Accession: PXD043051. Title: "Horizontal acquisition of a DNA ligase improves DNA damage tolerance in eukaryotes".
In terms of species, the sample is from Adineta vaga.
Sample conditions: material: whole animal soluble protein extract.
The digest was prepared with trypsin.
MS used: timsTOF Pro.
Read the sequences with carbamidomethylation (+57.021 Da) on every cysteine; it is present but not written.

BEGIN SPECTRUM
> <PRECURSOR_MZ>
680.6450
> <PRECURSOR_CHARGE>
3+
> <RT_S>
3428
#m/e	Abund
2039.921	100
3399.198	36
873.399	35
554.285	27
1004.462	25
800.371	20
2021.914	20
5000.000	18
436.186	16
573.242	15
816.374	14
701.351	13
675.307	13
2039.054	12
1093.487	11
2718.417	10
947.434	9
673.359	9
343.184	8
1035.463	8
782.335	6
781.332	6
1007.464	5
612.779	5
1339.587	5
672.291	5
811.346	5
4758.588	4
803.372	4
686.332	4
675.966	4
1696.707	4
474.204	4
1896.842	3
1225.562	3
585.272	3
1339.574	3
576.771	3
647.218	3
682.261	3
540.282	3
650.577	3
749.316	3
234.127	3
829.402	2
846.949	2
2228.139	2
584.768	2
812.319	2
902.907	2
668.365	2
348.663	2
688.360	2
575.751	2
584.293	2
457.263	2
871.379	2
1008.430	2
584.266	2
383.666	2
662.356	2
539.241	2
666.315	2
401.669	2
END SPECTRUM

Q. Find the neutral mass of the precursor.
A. Evaluating 3 × (m/z − 1.00728) gives 2038.913 Da.

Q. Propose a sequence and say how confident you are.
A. RWPDFNGYGFNLHCEK
Confidence in the match: 0.99

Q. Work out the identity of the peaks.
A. 343.18 is b2+, 436.19 is y3+, 573.24 is y4+, 575.75 is y9-NH3++, 584.27 is y9++, 584.77 is y9++ 13C, 585.27 is y9++ 13C2, 612.78 is y10++, 686.33 is y5+, 800.37 is y6+, 816.37 is b6+, 873.40 is b7+, 947.43 is y7+, 1004.46 is y8+, 1093.49 is b9+, 2039.92 is precursor+

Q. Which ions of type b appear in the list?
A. b2, b6, b7 and b9.

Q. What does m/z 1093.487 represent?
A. The ion b9+ gives the peak at m/z 1093.487; it corresponds to the first 9 residues (RWPDFNGYG), charge 1+.

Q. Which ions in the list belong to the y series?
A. y3, y4, y5, y6, y7, y8, y9 and y10.

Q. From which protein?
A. Uncharacterized protein (EDS130_LOCUS16858, A0A814JI81, Adineta ricciae), residues 282 to 297 (not unique: other genes encoding it, 3).